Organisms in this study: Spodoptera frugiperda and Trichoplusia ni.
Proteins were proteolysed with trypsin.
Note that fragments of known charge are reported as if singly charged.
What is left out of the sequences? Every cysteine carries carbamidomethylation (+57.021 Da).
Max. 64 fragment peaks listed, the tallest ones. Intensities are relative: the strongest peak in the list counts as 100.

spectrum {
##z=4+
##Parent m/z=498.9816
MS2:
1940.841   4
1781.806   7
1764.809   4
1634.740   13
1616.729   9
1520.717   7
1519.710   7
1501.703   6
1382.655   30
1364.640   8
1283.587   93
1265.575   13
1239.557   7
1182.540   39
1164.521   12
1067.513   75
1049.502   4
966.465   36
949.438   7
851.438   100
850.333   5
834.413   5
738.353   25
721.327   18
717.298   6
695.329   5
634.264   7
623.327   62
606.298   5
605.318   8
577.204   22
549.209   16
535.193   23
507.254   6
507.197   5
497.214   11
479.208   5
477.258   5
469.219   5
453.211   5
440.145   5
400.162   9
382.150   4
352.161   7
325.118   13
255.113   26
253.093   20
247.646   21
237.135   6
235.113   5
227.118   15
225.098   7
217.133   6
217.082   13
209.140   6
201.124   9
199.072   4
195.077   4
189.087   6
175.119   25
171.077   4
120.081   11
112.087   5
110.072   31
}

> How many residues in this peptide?
It contains 16 residues.

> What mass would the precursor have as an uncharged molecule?
The expression (m/z − 1.00728) × 4 evaluates to 1991.897 Da.

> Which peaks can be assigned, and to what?
y1 +R 175.119
y3^2+ +YR 247.646
y4 +E 623.327
y5 +D 738.353
y6 +I 851.438
y7 +D 966.465
y8 +T 1067.513
y9 +D 1182.540
y10 +T 1283.587
y11 +V 1382.655
y12 +H 1519.710
y13 +D 1634.740
y14 +F 1781.806
y3-NH3 477.258
y4-H2O 605.318
y4-NH3 606.298
y5-NH3 721.327
y6-NH3 834.413
y7-NH3 949.438
y8-H2O 1049.502
y9-H2O 1164.521
y10-H2O 1265.575
y11-H2O 1364.640
y12-H2O 1501.703
y13-H2O 1616.729
b2-NH3 195.077
internal TD-CO 189.087
internal TD-H2O 199.072
internal VT 201.124
internal HV-CO 209.140
internal TD 217.082
internal DH-CO 225.098
internal HV 237.135
internal DH 253.093
internal DHV 352.161
internal FDH 400.162
internal DHVT 453.211
internal PFDH 497.214
H immonium 110.072
R-NH3 immonium 112.087
F immonium 120.081
y12 isotope 1520.717

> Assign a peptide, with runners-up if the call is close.
NPFDHVTDTDIDEYRR
P(correct): 99%

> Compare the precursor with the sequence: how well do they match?
That is an error of 0.0 ppm, since the calculated m/z is 498.9816.

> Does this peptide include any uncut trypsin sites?
Yes, 1; the enzyme did not cut after R15.